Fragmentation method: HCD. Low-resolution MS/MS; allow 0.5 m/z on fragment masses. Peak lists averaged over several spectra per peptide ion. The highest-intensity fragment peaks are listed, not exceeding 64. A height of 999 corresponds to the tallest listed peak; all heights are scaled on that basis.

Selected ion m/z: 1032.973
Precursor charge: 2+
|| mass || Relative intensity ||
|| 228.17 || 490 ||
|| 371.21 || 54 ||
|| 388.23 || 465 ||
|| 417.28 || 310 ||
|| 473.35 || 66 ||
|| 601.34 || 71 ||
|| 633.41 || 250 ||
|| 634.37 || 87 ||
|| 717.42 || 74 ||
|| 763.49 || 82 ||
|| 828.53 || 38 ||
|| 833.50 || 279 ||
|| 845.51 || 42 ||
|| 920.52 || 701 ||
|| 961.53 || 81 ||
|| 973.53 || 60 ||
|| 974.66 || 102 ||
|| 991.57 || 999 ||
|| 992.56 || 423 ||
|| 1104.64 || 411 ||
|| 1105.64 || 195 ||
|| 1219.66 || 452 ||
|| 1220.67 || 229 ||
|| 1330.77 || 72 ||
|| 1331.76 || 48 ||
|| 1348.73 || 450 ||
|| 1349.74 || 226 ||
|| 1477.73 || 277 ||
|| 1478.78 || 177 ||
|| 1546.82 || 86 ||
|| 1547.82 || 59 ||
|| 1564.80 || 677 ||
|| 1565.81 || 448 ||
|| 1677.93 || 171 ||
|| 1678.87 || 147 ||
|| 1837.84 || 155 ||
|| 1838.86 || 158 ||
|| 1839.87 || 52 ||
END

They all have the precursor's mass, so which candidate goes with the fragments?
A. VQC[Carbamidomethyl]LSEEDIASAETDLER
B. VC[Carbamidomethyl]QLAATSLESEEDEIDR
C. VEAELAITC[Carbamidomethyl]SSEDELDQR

Candidate A: VQC[Carbamidomethyl]LSEEDIASAETDLER. b and y ions with a match: 16 for A, 4 for B and 1 for C.

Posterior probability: 99%
Peaks accounted for:
b2	228.17
b3-NH3	371.21
b3	388.23
y3	417.28
a4	473.35
y11-H2O^2	601.34
y5	633.41
y5+i	634.37
b6	717.42
b7-H2O	828.53
y7	833.50
y8	920.52
b8	961.53
y9-H2O	973.53
y17-H2O^2 or y9-NH3	974.66
y9	991.57
y9+i	992.56
y10	1104.64
y10+i	1105.64
y11	1219.66
y11+i	1220.67
y12-H2O	1330.77
y12	1348.73
y12+i	1349.74
y13	1477.73
y13+i	1478.78
y14-H2O	1546.82
y14	1564.80
y14+i	1565.81
y15	1677.93
y15+i	1678.87
y16	1837.84
y16+i	1838.86